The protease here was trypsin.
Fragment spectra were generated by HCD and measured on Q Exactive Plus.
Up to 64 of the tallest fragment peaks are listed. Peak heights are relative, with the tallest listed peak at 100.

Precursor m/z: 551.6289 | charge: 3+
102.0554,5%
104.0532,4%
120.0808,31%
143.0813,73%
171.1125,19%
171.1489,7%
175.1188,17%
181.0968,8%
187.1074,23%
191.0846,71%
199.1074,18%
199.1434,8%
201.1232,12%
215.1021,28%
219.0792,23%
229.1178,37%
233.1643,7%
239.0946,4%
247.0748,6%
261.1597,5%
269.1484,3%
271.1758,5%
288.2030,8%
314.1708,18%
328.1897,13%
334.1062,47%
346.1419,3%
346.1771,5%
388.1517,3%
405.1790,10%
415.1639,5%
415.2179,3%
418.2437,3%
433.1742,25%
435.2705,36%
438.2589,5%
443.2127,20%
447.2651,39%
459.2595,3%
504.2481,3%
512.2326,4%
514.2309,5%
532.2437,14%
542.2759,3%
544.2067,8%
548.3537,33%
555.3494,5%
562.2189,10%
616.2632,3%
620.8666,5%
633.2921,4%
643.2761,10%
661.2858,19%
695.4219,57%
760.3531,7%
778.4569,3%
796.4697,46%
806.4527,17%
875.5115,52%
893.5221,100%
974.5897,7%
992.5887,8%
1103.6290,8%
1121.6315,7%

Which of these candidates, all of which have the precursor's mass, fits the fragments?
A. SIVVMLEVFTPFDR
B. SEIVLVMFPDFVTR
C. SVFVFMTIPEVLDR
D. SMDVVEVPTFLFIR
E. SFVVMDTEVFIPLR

Answer D: SMDVVEVPTFLFIR.

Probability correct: 0.99
Fragment ions: 102.0554: imm E; 104.0532: imm M; 120.0808: imm F; 171.1125: internal-PT-CO; 171.1489: internal-VV-CO; 175.1188: y1; 181.0968: internal-PT-H2O; 187.1074: internal-DV-CO; 191.0846: a2; 199.1074: internal-PT; 199.1434: internal-VV; 201.1232: internal-VE-CO; 215.1021: internal-DV; 219.0792: b2; 229.1178: internal-VE; 233.1643: internal-FL-CO; 247.0748: internal-MD; 261.1597: internal-FL; 271.1758: y2-NH3; 288.2030: y2; 314.1708: internal-DVV; 334.1062: b3; 346.1419: internal-MDV; 346.1771: internal-PTF; 405.1790: a4; 415.1639: b4-H2O; 418.2437: y3-NH3; 433.1742: b4; 435.2705: y3; 438.2589: y7-H2O^2+; 443.2127: internal-DVVE; 447.2651: y7^2+; 459.2595: internal-PTFL; 504.2481: a5; 514.2309: b5-H2O; 532.2437: b5; 548.3537: y4; 633.2921: a6; 643.2761: b6-H2O; 661.2858: b6; 695.4219: y5; 760.3531: b7; 778.4569: y6-H2O; 796.4697: y6; 875.5115: y7-H2O; 893.5221: y7; 992.5887: y8; 1103.6290: y9-H2O; 1121.6315: y9